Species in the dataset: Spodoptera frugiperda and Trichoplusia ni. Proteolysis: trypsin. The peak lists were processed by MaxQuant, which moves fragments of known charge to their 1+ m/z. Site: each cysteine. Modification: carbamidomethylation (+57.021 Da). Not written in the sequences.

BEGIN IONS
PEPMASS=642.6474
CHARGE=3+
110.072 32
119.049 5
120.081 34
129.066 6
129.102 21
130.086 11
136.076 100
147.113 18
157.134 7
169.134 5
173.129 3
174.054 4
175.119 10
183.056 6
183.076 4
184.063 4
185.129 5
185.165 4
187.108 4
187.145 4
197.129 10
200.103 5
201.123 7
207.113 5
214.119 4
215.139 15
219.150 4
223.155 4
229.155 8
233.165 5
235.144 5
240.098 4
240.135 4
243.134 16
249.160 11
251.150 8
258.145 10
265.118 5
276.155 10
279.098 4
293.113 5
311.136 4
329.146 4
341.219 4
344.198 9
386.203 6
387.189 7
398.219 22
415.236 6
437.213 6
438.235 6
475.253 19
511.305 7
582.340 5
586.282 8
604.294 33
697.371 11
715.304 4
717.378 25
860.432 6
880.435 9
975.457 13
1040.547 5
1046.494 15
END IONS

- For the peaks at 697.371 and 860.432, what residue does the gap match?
  The peaks are 163.061 apart, matching tyrosine (Y) with residue mass 163.063.

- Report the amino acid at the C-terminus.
  Lysine [K].

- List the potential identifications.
  FLHLADYDAYIEAQEK
Match confidence: 99%

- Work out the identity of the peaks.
  110.072 (Imm-H), 120.081 (Imm-F), 129.102 (y1-H2O), 130.086 (y1-NH3), 136.076 (Imm-Y), 147.113 (y1), 157.134 (LA-CO internal), 185.129 (LA internal), 200.103 (AQ internal), 215.139 (IE-CO internal), 223.155 (LH-CO internal), 233.165 (a2), 243.134 (IE internal), 251.150 (LH internal), 258.145 (y2-H2O), 276.155 (y2), 279.098 (DY internal), 311.136 (EAQ-H2O internal), 329.146 (EAQ internal), 386.203 (y3-H2O), 387.189 (y3-NH3), 398.219 (b3), 437.213 (HLAD internal), 475.253 (y4), 511.305 (b4), 582.340 (b5), 586.282 (y5-H2O), 604.294 (y5), 697.371 (b6), 717.378 (y6), 860.432 (b7), 880.435 (y7), 975.457 (b8), 1046.494 (b9)

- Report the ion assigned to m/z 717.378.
  m/z 717.378: y6, the last 6 residues (IEAQEK), charge 1+.

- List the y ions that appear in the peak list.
  y1, y2, y4, y5, y6 and y7.

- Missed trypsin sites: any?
  Count: 0.

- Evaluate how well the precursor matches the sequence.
  That is an error of -0.2 ppm, since the calculated m/z is 642.6475.